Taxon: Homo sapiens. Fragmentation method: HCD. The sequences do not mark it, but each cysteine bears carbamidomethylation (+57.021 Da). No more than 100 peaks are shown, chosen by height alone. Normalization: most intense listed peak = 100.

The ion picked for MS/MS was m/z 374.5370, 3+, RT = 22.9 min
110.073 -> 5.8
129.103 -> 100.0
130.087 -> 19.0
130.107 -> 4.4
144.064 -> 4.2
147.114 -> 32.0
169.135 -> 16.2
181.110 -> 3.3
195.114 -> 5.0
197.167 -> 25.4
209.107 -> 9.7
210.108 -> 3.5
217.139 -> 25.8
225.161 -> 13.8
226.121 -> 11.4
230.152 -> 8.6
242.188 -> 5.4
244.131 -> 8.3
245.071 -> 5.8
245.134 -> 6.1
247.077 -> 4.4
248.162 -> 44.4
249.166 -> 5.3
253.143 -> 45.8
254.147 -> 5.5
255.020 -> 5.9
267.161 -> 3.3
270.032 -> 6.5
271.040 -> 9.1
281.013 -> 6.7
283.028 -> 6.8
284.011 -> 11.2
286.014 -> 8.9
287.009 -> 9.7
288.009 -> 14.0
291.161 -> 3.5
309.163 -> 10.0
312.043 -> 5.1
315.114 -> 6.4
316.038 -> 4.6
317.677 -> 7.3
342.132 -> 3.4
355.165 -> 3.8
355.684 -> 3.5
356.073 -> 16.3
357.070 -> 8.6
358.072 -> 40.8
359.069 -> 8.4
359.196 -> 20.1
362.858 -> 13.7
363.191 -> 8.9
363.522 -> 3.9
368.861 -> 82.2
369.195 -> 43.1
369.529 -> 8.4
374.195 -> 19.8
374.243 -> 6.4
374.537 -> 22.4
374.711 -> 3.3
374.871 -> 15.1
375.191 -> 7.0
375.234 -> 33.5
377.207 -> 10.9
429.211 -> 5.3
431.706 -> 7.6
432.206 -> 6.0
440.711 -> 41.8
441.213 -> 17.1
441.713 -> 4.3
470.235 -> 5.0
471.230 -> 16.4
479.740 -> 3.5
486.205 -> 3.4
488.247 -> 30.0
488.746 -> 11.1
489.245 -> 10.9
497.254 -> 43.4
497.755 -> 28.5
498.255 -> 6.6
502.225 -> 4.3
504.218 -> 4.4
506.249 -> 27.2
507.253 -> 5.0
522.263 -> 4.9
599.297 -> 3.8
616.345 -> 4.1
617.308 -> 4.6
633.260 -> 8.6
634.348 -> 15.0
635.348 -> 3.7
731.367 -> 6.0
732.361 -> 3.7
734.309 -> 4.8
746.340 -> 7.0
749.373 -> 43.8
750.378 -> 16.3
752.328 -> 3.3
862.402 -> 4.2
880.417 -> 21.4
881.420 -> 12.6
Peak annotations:
m/z 147.114: y1
m/z 248.162: y2
m/z 377.207: y3
m/z 506.249: y4
m/z 634.348: y5
m/z 317.677: y5(2+)
m/z 749.373: y6
m/z 880.417: y7
m/z 440.711: y7(2+)
m/z 497.254: y8(2+)
m/z 242.188: b2
m/z 488.247: b8(2+)
m/z 129.103: y1-H2O
m/z 130.087: y1-NH3
m/z 230.152: y2-H2O
m/z 359.196: y3-H2O
m/z 309.163: y5-NH3(2+)
m/z 731.367: y6-H2O
m/z 862.402: y7-H2O
m/z 431.706: y7-H2O(2+)
m/z 225.161: b2-NH3
m/z 471.230: b4-NH3
m/z 429.211: b7-NH3(2+)
m/z 368.861: precursor-NH3(3+)
m/z 374.537: precursor(3+)
m/z 217.139: IM-CO internal
m/z 244.131: DK internal
m/z 245.134: IM internal
m/z 247.077: MD internal
m/z 504.218: MDKE internal
m/z 130.107: y1-H2O iso1
m/z 249.166: y2 iso1
m/z 369.195: precursor-NH3(3+) iso1
m/z 369.529: precursor-NH3(3+) iso2
m/z 374.871: precursor(3+) iso1
m/z 432.206: y7-H2O(2+) iso1
m/z 441.213: y7(2+) iso1
m/z 441.713: y7(2+) iso2
m/z 488.746: b8(2+) iso1
m/z 489.245: b8(2+) iso2
m/z 497.755: y8(2+) iso1
m/z 498.255: y8(2+) iso2
m/z 507.253: y4 iso1
m/z 635.348: y5 iso1
m/z 750.378: y6 iso1
m/z 881.420: y7 iso1
Candidate: KIMDKEETK
Match probability: 0.99
Modified residues: none | Monoisotopic mass: 1120.5798 Da | Share of listed intensity explained: 65% | Cleavages seen: 8 of 8 | Precursor neutral mass: 1120.589 Da | Residues the ladder does not order: none